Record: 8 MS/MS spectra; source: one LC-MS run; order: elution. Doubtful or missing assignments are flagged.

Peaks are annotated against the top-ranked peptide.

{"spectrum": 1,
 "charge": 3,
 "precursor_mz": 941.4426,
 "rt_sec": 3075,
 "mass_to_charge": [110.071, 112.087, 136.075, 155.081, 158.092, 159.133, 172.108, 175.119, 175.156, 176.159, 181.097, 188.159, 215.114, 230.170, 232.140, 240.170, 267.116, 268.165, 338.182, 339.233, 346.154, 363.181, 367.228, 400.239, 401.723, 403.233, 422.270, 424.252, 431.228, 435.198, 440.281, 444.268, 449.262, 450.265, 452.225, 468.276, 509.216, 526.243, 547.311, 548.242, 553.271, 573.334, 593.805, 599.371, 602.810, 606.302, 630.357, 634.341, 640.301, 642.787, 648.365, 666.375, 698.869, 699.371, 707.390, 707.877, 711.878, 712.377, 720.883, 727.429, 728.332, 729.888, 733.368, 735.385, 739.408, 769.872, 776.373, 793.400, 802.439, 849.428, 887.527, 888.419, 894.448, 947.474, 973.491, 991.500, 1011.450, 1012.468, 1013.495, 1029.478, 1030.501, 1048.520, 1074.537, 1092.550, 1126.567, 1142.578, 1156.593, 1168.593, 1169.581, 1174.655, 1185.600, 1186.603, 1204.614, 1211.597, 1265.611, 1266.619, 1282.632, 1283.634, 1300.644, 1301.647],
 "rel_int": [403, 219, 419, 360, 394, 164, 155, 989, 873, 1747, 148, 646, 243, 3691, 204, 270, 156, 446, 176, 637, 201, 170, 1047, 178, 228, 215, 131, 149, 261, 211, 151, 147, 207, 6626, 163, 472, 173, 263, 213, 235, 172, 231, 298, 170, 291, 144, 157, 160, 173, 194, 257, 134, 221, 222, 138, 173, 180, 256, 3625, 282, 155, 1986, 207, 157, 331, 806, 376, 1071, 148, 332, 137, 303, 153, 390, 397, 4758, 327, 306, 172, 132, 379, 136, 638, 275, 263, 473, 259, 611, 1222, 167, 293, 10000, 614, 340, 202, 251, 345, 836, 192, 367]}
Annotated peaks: -
Best hit: no confident match

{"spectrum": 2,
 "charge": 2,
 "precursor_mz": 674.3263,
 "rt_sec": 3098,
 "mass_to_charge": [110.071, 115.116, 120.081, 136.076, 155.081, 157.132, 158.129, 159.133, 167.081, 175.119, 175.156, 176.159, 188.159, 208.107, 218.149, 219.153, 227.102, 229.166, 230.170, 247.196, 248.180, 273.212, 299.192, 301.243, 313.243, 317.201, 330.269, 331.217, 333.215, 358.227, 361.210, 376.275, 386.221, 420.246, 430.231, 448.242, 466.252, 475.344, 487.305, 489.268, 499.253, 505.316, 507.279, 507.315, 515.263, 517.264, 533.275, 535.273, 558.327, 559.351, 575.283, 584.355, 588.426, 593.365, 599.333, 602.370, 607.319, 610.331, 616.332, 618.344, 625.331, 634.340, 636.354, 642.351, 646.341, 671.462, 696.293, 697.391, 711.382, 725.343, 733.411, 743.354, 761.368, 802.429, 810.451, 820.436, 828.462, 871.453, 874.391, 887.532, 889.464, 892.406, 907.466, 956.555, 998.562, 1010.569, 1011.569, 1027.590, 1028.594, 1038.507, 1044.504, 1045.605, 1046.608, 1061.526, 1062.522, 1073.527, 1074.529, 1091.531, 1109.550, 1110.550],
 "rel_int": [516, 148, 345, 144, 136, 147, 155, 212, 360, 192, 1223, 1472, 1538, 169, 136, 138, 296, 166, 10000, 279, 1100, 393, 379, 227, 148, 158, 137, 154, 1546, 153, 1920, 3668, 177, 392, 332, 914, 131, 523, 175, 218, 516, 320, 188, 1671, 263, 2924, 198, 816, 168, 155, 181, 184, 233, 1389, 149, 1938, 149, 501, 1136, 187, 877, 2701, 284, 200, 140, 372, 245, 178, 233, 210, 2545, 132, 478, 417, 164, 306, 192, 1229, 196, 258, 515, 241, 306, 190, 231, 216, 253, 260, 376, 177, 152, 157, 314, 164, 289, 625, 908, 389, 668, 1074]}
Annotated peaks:
- y1 +K(+229.16), 376.275
- y2 +M, 507.315
- y3 +E, 636.354
- y4 +P, 733.411
- b1 +(+229.16)-M, 361.210
- b2 +S, 448.242
- y3-H2O, 618.344
- y5-H3PO4, 802.429
- y6-H3PO4, 889.464
- b2-H2O, 430.231
- b3-H3PO4, 517.264
- b5-H3PO4, 743.354
- b6-H3PO4, 874.391
- a1, 333.215
- a2, 420.246
- prec-H3PO4++, 625.331
- tag ion, 230.170
Best hit: (+229.16)-MSS(+79.97)PEMK(+229.16)
Estimated probability: 98%
Other contenders: none
Formula: C48[13C]8H97N10[15N]2O19PS2; Backbone bonds with an ion: 6 of 6; Order taken from the database: none

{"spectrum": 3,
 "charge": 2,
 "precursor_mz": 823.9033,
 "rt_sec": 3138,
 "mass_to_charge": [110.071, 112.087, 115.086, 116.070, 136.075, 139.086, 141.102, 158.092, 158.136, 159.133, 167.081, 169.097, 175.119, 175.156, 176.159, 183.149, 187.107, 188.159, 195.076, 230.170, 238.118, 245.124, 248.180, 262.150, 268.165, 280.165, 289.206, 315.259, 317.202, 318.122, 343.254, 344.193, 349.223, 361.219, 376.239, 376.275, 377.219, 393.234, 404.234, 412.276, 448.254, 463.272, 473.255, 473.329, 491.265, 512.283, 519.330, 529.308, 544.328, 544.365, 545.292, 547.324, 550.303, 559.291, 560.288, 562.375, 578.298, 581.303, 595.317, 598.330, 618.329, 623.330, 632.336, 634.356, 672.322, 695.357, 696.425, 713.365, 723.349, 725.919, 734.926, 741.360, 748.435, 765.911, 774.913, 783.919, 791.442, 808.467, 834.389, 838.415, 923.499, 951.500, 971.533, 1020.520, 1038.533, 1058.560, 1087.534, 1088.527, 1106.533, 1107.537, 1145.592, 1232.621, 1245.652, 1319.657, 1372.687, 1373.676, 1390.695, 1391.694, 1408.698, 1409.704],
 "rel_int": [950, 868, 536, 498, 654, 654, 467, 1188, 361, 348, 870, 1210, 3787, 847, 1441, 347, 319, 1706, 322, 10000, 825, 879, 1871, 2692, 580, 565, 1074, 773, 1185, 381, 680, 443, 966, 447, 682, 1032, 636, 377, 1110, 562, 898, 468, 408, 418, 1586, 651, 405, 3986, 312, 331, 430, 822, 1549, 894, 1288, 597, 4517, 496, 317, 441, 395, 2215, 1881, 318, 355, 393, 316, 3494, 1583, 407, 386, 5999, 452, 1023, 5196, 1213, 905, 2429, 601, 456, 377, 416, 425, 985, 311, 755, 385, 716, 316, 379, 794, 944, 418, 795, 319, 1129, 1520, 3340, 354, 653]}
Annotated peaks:
- y1 +R, 175.119
- y2 +S, 262.150
- y3 +V, 361.219
- y5 +PA, 529.308
- b1 +(+229.16)-S, 317.202
- b2 +S, 404.234
- b3 +S, 491.265
- b4 +S, 578.298
- b5 +Y, 741.360
- b6 +P, 838.415
- b7 +I, 951.500
- y1-NH3, 158.092
- y2-NH3, 245.124
- y3-NH3, 344.193
- y5-NH3, 512.283
- y6-H3PO4, 598.330
- y8-H3PO4, 808.467
- y9-H3PO4, 971.533
- y10-H3PO4, 1058.560
- y11-H3PO4, 1145.592
- y12-H3PO4, 1232.621
- b3-H2O, 473.255
- b4-H2O, 560.288
- b5-H2O, 723.349
- b8-H3PO4, 1020.520
- a1, 289.206
- a2, 376.239
- a3, 463.272
- a4, 550.303
- a5, 713.365
- a7, 923.499
- prec-H3PO4++, 774.913
- PA-CO internal, 141.102
- PA internal, 169.097
- VS internal, 187.107
- PAV internal, 268.165
- R-NH3 immonium, 112.087
- Y immonium, 136.075
- tag ion, 230.170
Best hit: (+229.16)-SSSSYPIS(+79.97)PAVSR
Estimated probability: 99%
Other contenders: none
Formula: C65[13C]4H113N17[15N]O26P; Backbone bonds with an ion: 11 of 12; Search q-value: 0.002; Order taken from the database: P9-A10

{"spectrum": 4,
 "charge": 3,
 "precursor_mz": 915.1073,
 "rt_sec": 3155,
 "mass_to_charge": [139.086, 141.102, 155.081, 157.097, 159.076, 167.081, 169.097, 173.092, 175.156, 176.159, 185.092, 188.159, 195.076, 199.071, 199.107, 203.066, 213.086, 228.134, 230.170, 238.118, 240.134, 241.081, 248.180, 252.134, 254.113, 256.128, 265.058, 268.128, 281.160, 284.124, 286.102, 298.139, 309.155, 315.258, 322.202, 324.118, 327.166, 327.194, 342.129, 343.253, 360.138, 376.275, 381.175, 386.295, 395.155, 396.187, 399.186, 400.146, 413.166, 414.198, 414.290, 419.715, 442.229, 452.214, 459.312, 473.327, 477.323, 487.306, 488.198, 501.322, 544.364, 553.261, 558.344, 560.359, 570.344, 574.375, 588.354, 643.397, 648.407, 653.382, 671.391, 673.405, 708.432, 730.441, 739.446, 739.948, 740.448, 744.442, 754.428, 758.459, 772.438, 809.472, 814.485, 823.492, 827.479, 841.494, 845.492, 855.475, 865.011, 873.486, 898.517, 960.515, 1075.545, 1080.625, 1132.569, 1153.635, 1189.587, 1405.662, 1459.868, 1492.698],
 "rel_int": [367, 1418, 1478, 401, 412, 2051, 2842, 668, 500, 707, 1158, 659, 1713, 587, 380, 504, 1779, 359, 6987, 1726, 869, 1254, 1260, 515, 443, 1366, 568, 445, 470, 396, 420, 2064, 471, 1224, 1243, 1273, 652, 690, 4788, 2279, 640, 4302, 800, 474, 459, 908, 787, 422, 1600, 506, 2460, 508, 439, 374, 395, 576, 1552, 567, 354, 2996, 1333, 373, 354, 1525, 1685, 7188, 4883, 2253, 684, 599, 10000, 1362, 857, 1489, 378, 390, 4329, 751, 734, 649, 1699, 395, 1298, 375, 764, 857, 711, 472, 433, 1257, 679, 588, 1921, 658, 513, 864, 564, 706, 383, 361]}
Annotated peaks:
- y1 +K(+229.16), 376.275
- y2 +T, 477.323
- y3 +P, 574.375
- y5++ +PS(+79.97), 419.715
- b1 +(+229.16)-L, 343.253
- b2 +A, 414.290
- b3 +S, 501.322
- b4 +S, 588.354
- b6 +PS, 772.438
- b7 +T, 873.486
- b8 +S, 960.515
- b9 +D, 1075.545
- b10 +G, 1132.569
- b11 +G, 1189.587
- b13 +TD, 1405.662
- b14 +S, 1492.698
- y2-H2O, 459.312
- y4-H3PO4, 643.397
- y4-H3PO4++, 322.202
- y5-H3PO4, 740.448
- y6-H3PO4, 827.479
- y7-H3PO4, 898.517
- y10-H3PO4, 1153.635
- b4-H2O, 570.344
- b6-H2O, 754.428
- b7-H2O, 855.475
- a1, 315.258
- a2, 386.295
- a3, 473.327
- a4, 560.359
- a6, 744.442
- a7, 845.492
- PGT-H2O internal, 238.118
- PGT internal, 256.128
- PGTA internal, 327.166
- PGTAS internal, 414.198
- PSTSD internal, 488.198
- tag ion, 230.170
Best hit: (+229.16)-LASSPSTSDGGTDSPGTASPS(+79.97)PTK(+229.16)
Estimated probability: 95%
Other contenders: none
Formula: C105[13C]8H186N27[15N]2O47P; Backbone bonds with an ion: 16 of 23; Order taken from the database: P5-S6, T12-D13, P15-S19, P20-S21

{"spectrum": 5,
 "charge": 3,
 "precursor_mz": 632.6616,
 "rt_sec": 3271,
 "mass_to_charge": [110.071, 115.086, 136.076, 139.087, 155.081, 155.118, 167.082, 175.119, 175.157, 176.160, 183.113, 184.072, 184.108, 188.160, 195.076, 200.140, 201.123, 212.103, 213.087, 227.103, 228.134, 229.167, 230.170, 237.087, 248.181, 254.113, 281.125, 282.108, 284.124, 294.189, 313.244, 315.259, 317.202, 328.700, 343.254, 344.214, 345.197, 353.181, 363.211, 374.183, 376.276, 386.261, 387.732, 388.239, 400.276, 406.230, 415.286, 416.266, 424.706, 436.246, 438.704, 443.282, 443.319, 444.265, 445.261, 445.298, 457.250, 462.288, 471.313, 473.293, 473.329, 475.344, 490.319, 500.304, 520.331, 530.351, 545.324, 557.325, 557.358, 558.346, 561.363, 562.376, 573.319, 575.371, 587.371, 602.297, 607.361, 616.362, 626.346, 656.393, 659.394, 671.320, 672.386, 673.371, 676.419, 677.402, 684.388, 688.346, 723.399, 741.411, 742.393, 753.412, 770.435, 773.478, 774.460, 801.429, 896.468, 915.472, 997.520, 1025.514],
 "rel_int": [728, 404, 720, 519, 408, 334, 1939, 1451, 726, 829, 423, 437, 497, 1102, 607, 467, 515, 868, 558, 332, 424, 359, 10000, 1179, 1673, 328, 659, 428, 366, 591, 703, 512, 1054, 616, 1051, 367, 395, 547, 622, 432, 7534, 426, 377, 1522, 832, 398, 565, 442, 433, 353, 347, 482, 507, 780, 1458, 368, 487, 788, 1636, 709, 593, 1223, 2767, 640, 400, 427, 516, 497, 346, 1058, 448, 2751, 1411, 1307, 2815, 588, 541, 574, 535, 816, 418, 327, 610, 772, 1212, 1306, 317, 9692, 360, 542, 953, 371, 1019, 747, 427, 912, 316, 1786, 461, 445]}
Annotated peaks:
- y1 +K(+229.16), 376.276
- y2 +N, 490.319
- y3 +P, 587.371
- y3++, 294.189
- b1 +(+229.16)-S, 317.202
- b2 +A, 388.239
- b3 +G, 445.261
- b4 +Q, 573.319
- b5 +D, 688.346
- b6 +I, 801.429
- b7 +N, 915.472
- y2-NH3, 473.293
- y4-H3PO4, 656.393
- y4-H3PO4++, 328.700
- y5-H3PO4, 770.435
- b5-NH3, 671.320
- a4, 545.324
- tag ion, 230.170
Best hit: (+229.16)-SAGQDINLNS(+79.97)PNK(+229.16)
Estimated probability: 99%
Other contenders: none
Formula: C71[13C]8H133N20[15N]2O29P; Backbone bonds with an ion: 10 of 12; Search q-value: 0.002; Order taken from the database: L8-S10

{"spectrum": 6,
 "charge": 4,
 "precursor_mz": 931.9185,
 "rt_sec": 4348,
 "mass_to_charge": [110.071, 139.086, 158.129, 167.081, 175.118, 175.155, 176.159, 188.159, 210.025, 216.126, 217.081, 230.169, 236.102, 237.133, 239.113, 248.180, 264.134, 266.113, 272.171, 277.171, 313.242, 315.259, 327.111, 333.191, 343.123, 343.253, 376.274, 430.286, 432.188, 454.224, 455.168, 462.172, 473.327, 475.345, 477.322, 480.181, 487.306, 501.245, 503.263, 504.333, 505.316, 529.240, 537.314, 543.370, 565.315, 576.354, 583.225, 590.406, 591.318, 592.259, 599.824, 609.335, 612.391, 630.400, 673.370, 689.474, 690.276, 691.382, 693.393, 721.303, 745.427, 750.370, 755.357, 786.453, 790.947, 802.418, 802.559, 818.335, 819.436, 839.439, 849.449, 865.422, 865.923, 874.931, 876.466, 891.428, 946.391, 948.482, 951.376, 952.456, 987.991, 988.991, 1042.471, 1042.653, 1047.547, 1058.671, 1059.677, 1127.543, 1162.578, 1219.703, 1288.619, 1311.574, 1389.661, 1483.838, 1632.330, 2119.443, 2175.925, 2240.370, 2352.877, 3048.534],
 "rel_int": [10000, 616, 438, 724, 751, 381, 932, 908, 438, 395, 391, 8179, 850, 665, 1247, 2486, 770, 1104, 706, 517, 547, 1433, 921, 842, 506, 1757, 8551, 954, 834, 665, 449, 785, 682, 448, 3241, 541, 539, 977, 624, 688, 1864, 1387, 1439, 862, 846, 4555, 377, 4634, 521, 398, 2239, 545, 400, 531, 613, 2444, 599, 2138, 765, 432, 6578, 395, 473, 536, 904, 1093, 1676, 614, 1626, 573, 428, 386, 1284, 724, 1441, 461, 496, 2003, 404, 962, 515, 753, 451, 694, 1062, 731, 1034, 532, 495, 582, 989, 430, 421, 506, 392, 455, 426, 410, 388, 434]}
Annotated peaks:
- y1 +K(+229.16), 376.274
- y2 +E, 505.316
- y3 +A, 576.354
- y4 +D, 691.382
- y5 +Q, 819.436
- y6 +E, 948.482
- y7 +V, 1047.547
- y8 +D, 1162.578
- b1 +(+229.16)-I, 343.253
- b2 +S, 430.286
- b3 +L, 543.370
- b4 +S, 630.400
- b5 +D, 745.427
- b6 +M, 876.466
- b8++ +PR, 565.315
- y2-H2O, 487.306
- y4-H2O, 673.370
- y5-NH3, 802.418
- y9-H2O, 1311.574
- y10-H3PO4, 1288.619
- y11-H3PO4, 1389.661
- b4-H2O, 612.391
- b9-H3PO4++, 599.824
- a1, 315.259
- VH internal, 237.133
- HT internal, 239.113
- H immonium, 110.071
- tag ion, 230.169
Best hit: (+229.16)-ISLSDMPRS(+79.97)PMSTNSSVHTGS(+79.97)DVEQDAEK(+229.16) selected as M+1
Estimated probability: 30%
Other contenders: (+229.16)-ISLSDMPRS(+79.97)PMSTNS(+79.97)SVHTGSDVEQDAEK(+229.16) selected as M+1 (20%); (+229.16)-ISLSDMPRS(+79.97)PMS(+79.97)TNSSVHTGSDVEQDAEK(+229.16) selected as M+1 (15%); (+229.16)-ISLSDMPRS(+79.97)PMST(+79.97)NSSVHTGSDVEQDAEK(+229.16) selected as M+1 (10%)
These differ only in where the modification sits.

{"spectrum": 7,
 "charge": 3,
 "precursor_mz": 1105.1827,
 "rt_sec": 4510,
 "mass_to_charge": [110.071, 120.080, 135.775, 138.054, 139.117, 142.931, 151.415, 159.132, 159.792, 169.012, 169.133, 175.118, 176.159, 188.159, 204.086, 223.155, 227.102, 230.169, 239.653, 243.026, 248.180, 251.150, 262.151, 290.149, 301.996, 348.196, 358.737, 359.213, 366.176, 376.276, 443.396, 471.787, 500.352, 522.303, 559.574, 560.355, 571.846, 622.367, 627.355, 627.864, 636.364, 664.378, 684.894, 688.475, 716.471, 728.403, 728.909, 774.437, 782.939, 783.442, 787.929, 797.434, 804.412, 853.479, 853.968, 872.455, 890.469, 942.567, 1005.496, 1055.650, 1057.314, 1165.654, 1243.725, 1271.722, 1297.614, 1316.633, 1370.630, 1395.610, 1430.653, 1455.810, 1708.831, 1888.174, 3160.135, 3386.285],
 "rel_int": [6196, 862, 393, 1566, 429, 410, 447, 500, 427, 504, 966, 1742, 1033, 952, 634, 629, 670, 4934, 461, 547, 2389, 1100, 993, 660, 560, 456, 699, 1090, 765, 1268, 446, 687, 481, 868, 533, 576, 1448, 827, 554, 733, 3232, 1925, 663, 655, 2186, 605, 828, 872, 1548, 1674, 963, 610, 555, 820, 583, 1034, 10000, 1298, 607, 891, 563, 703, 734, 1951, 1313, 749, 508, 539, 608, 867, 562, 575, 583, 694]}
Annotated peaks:
- y1 +R, 175.118
- y2 +S, 262.151
- y4 +FL, 522.303
- y6 +AA, 664.378
- y8 +PE, 890.469
- y9 +D, 1005.496
- b1 +(+229.16)-E, 359.213
- b2 +K(+229.16), 716.471
- b2++, 358.737
- b4 +PE, 942.567
- b4++, 471.787
- b5 +L, 1055.650
- b6++ +S, 571.846
- b7 +E, 1271.722
- b7++, 636.364
- b8++ +P, 684.894
- b9 +S, 1455.810
- b9++, 728.403
- b11++ +HL, 853.479
- y8-H2O, 872.455
- b7-H2O++, 627.355
- b10-H2O++, 787.929
- a2, 688.475
- a7, 1243.725
- HL-CO internal, 223.155
- PE internal, 227.102
- HL internal, 251.150
- AAF internal, 290.149
- HLN(+0.98) internal, 366.176
- H immonium, 110.071
- F immonium, 120.080
- tag ion, 230.169
- b9++ iso1, 728.909
Best hit: (+229.16)-EK(+229.16)PELSEPSHLN(+0.98)GPS(+79.97)S(+79.97)DPEAAFLSR
Estimated probability: 80%
Other contenders: (+229.16)-EK(+229.16)PELSEPSHLNGPS(+79.97)S(+79.97)DPEAAFLSR selected as M+1 (10%)
Deamidation and a 13C precursor both add about 1 Da.

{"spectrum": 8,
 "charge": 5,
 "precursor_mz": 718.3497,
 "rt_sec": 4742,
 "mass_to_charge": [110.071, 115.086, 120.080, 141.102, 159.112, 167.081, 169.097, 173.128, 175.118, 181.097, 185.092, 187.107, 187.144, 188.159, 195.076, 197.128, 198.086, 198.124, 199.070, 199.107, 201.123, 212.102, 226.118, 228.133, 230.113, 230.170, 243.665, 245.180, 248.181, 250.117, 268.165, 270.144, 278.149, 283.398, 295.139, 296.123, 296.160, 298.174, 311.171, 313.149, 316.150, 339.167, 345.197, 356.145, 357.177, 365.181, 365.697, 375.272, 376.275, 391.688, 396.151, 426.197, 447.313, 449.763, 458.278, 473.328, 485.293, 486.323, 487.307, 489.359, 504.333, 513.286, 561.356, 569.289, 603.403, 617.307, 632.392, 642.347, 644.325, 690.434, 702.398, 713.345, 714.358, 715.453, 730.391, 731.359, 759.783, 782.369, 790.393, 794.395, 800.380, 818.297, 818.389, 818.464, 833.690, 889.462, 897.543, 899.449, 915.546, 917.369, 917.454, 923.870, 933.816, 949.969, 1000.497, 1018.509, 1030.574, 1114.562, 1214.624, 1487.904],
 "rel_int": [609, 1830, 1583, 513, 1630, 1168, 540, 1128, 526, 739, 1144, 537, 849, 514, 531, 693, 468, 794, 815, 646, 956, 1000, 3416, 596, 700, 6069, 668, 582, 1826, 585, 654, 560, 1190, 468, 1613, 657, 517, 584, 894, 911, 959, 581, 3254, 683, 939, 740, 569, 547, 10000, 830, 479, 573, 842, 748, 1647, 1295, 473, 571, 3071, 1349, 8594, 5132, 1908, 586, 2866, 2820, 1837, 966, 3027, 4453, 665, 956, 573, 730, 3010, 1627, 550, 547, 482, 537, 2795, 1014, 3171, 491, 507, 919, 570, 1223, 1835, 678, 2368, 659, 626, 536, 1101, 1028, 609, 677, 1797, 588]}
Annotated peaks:
- y1 +K(+229.16), 376.275
- y2 +Q, 504.333
- y3 +V, 603.403
- y4 +S, 690.434
- y6 +PQ, 915.546
- y6++, 458.278
- y7 +D, 1030.574
- b1 +(+229.16)-D, 345.197
- b3 +PA, 513.286
- b4 +M, 644.325
- b5 +S, 731.359
- b6 +S, 818.389
- b7 +V, 917.454
- b8 +T, 1018.509
- y2-H2O, 486.323
- y2-NH3, 487.307
- y6-H2O, 897.543
- y6-NH3++, 449.763
- b5-H2O, 713.345
- b6-H2O, 800.380
- b7-H2O, 899.449
- b8-H2O, 1000.497
- b10-H3PO4, 1214.624
- a3, 485.293
- a6, 790.393
- a7, 889.462
- PA-CO internal, 141.102
- SV-CO internal, 159.112
- PA internal, 169.097
- VT-CO internal, 173.128
- PT-H2O internal, 181.097
- SV internal, 187.107
- PQ-CO internal, 198.124
- PT internal, 199.107
- VT internal, 201.123
- QT-H2O internal, 212.102
- PQ internal, 226.118
- VQ internal, 228.133
- QT internal, 230.113
- PPT-H2O internal, 278.149
- PQS-H2O internal, 295.139
- PPT internal, 296.160
- PQS internal, 313.149
- TVD internal, 316.150
- EVQ-H2O internal, 339.167
- PEE internal, 356.145
- EVQ internal, 357.177
- TLT(+79.97) internal, 396.151
- tag ion, 230.170
Best hit: (+229.16)-DPAMSSVTLT(+79.97)PPTS(+79.97)PEEVQTVDPQSVQK(+229.16) selected as M+1
Estimated probability: 70%
Other contenders: (+229.16)-DPAMSSVTLT(+79.97)PPT(+79.97)SPEEVQTVDPQSVQK(+229.16) selected as M+1 (10%); (+229.16)-DPAMSSVTLT(+79.97)PPTSPEEVQT(+79.97)VDPQSVQK(+229.16) selected as M+1 (5%); (+229.16)-DPAMSSVTLTPPT(+79.97)S(+79.97)PEEVQTVDPQSVQK(+229.16) selected as M+1 (5%)
These differ only in where the modification sits.

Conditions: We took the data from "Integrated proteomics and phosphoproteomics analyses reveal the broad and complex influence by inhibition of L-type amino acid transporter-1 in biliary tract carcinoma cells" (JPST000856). The material is from Homo sapiens. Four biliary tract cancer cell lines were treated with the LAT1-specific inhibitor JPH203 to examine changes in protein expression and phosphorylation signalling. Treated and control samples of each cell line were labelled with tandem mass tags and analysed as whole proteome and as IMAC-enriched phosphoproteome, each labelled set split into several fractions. Cells treated with JPH203 for 1 day; proteins digested, TMT-labelled, phosphopeptides enriched by immobilized metal affinity chromatography (IMAC) or whole proteome analysed; fractionated; LC-MS/MS on Q Exactive with MS2-based TMT quantitation. Conditions of this sample: strain: KKU-213; material: biliary tract cancer cells; extract: IMAC phosphopeptide enrichment. Proteins were cut into peptides with trypsin. Measurements were performed with Q Exactive as the instrument.